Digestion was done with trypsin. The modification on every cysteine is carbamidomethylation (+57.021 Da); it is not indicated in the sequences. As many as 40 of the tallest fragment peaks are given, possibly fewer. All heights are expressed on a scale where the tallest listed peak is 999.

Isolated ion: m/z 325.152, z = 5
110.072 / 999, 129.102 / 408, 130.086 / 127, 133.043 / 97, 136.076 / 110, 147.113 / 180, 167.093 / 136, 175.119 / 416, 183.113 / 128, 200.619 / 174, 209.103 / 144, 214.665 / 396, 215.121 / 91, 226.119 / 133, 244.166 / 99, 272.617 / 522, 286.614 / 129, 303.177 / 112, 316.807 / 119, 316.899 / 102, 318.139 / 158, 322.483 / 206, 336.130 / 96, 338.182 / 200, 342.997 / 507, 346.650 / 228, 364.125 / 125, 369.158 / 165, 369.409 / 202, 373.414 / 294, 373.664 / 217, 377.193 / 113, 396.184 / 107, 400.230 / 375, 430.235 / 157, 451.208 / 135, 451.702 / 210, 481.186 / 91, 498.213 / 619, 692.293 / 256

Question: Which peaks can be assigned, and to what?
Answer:
y1 175.119
y2 338.182
y3 498.213
y4++ 318.139
y5 692.293
y5++ 346.650
y6++ 396.184
y3-NH3 481.186
y7-NH3++ 451.702
H immonium 110.072
C(cam) immonium 133.043
Y immonium 136.076

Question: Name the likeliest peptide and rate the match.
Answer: {"IEDHAHQVGHCYR": "high"}

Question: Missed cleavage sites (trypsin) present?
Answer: Zero missed sites.

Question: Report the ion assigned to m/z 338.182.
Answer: Peak m/z 338.182 -> y2: the last 2 residues (YR), charge 1+.

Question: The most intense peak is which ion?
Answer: m/z 110.072 corresponds to H immonium, i.e. the immonium ion of histidine.